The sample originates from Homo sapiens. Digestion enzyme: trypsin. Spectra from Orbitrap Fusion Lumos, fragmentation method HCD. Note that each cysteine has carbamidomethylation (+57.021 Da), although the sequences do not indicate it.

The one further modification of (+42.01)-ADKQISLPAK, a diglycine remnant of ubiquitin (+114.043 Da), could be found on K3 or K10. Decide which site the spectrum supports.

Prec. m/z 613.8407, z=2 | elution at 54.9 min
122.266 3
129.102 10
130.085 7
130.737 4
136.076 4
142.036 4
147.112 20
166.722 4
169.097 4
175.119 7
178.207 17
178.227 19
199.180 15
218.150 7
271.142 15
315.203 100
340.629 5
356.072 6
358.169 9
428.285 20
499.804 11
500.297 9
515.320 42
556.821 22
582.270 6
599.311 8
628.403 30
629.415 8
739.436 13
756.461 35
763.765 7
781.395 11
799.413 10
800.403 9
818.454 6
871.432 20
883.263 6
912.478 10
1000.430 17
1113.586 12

The answer is K3, corresponding to (+42.01)-ADK(+114.04)QISLPAK. y3 at 315.203, y5 at 515.320 and y7 at 756.461 can be explained by K3 but not by K10.

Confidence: confident, 99%
Identified fragments:
147.11 y1
218.15 y2
315.20 y3
428.29 y4
515.32 y5
628.40 y6
756.46 y7
499.80 y8^2
912.48 b7
129.10 y1-H2O
130.09 y1-NH3
739.44 y7-NH3
169.10 internal PA
599.31 internal DK(+114.04)QI